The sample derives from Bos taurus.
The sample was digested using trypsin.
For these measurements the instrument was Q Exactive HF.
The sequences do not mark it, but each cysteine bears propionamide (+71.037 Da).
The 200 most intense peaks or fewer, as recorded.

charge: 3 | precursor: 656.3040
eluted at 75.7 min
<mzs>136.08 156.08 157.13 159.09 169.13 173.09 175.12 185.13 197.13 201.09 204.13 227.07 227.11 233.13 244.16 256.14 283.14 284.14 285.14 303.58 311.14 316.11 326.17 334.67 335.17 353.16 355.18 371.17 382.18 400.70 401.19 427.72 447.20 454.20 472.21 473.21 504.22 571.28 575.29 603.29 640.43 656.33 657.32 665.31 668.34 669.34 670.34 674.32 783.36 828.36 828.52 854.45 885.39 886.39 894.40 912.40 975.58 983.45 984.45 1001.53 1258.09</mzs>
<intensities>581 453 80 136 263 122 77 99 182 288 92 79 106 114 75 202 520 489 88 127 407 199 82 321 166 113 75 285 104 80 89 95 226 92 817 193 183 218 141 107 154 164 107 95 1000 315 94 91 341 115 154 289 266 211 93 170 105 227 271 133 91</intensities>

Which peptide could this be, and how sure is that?
  YFAPWYGVAEDPVTGSAH, confident, 99%

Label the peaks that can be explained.
* 136.08 = Imm-Y
* 156.08 = y1+
* 159.09 = Imm-W
* 169.13 = int. PV-CO
* 173.09 = int. AE-CO
* 197.13 = int. PV
* 201.09 = int. AE
* 227.11 = y2+
* 256.14 = int. PW-CO
* 283.14 = a2+
* 284.14 = int. PW
* 285.14 = int. PW iso1
* 311.14 = b2+
* 316.11 = int. AED
* 334.67 = y7++
* 335.17 = y7++ iso1
* 353.16 = y4-H2O+
* 355.18 = int. APW
* 371.17 = y4+
* 382.18 = b3+
* 447.20 = int. PWY
* 454.20 = y5-H2O+
* 472.21 = y5+
* 473.21 = y5+ iso1
* 504.22 = int. PWYG
* 571.28 = y6+
* 665.31 = b5+
* 668.34 = y7+
* 669.34 = y7+ iso1
* 670.34 = y7+ iso2
* 783.36 = y8+
* 885.39 = b7+
* 886.39 = b7+ iso1
* 894.40 = y9-H2O+
* 912.40 = y9+
* 983.45 = y10+
* 984.45 = y10+ iso1

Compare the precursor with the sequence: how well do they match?
The calculated value is m/z 656.3039, and the resulting error is +0.2 ppm.

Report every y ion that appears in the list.
y1, y2, y4, y5, y6, y7, y8, y9 and y10.